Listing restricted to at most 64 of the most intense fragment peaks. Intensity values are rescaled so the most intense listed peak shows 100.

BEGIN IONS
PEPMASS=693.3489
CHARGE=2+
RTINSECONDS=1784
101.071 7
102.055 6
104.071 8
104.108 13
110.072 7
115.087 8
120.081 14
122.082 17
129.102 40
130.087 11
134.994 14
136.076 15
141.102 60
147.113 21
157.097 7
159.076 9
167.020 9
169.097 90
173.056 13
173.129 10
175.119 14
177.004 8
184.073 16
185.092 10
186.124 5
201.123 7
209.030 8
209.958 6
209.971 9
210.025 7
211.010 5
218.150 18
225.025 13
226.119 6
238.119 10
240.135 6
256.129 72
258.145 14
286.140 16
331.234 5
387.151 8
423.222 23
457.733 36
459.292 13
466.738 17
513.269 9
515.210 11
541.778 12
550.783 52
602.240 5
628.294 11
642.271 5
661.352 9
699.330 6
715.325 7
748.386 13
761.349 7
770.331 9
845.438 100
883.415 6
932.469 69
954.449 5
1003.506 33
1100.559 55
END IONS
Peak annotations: 845.438 -> y8 | 169.097 -> internal-PA | 256.129 -> internal-PAS | 932.469 -> y9 | 141.102 -> internal-PA-CO | 1100.559 -> y11 | 550.783 -> y11++ | 129.102 -> y1-H2O | 457.733 -> y9-H2O++ | 1003.506 -> y10 | 423.222 -> y8++ | 147.113 -> y1 | 218.150 -> y2 | 466.738 -> y9++ | 286.140 -> b3 | 258.145 -> a3 | 748.386 -> y7 | 173.056 -> b2 | 459.292 -> y4 | 541.778 -> y11-H2O++ | 628.294 -> internal-PSSDQI | 130.087 -> y1-NH3 | 515.210 -> internal-PSSDQ | 185.092 -> internal-SP | 238.119 -> internal-PAS-H2O | 661.352 -> y6 | 159.076 -> internal-AS | 387.151 -> internal-PSSD | 157.097 -> internal-SP-CO | 101.071 -> immonium Q | 201.123 -> y2-NH3 | 331.234 -> y3
Top candidate: DGLPASPSSDQIAK
Certainty: very strong
Mods: none; Elemental formula: C58H96N16O23; Cleavages seen: 11 of 13; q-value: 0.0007; Measured neutral mass: 1384.683 Da; Stretches of unproven order: D1-G2, S9-D10

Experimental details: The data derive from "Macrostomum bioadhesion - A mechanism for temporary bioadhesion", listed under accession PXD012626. Species sampled: Macrostomum lignano. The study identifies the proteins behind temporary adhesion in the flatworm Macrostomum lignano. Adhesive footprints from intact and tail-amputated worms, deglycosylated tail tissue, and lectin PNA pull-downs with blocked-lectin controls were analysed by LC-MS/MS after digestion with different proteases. Sample conditions: strain: DV1. Digestion of the proteins employed trypsin. Acquired on Q Exactive with HCD.